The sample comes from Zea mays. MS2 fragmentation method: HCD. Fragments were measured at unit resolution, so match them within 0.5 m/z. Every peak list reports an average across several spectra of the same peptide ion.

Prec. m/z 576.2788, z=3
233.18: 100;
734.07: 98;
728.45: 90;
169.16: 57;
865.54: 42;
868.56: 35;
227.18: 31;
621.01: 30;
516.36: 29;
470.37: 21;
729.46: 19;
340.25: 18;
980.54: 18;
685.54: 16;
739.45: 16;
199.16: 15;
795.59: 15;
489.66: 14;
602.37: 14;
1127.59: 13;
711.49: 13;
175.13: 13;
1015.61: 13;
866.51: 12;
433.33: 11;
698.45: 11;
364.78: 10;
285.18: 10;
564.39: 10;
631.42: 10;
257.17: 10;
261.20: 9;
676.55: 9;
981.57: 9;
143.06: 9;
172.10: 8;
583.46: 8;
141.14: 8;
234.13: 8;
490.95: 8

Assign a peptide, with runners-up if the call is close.
M(+15.99)LPELFDHPDQNVR (prob. 99%)

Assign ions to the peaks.
a2 = 233.18 | y12²⁺ = 734.07 | y6 = 728.45 | y7 = 865.54 | y10²⁺ = 621.01 | y4 = 516.36 | b3-H2O = 340.25 | y8 = 980.54 | y11²⁺ = 685.54 | y12³⁺ = 489.66 | y9 = 1127.59 | y6-NH3 = 711.49 | y1 = 175.13 | y7 isotope = 866.51 | y7²⁺ = 433.33 | y6²⁺ = 364.78 | y9²⁺ = 564.39 | y5 = 631.42 | y2-NH3 = 257.17 | b2 = 261.20 | y11-H2O²⁺ = 676.55 | y8 isotope = 981.57 | y8²⁺ = 490.95

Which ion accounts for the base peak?
m/z 233.18 corresponds to a2, i.e. the first 2 residues (ML), charge 1+, minus CO.

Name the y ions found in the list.
y1, y4, y5, y6, y7, y8, y9, y10, y11 and y12.